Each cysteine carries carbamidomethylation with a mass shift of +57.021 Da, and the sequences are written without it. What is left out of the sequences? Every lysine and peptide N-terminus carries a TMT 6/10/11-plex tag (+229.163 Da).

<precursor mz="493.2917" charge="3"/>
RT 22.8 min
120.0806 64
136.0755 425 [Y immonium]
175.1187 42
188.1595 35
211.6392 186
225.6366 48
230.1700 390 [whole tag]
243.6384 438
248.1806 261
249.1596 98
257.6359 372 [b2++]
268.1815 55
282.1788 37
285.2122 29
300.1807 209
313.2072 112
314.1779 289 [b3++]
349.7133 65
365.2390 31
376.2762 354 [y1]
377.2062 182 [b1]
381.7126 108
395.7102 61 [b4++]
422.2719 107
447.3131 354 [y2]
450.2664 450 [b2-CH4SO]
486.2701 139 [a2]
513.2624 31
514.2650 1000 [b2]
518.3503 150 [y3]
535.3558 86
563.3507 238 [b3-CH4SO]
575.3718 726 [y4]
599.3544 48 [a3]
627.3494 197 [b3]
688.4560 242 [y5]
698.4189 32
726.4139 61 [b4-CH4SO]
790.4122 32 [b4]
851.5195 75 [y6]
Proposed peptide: M(ox)HLYLGAAK [0.99]
Formula: C62[13C]8H114N14[15N]2O16S
Theoretical neutral mass: 1476.8529 Da
Mass error: +0.3 ppm
Intensity explained: 74%
Bond coverage: 8 of 8
Measured neutral mass: 1476.853 Da
Order taken from the database: none

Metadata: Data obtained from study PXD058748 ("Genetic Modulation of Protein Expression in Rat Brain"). The material is from Rattus norvegicus. The sample: material: whole brain. Protein digestion was performed with trypsin. Measured on Orbitrap Fusion (HCD).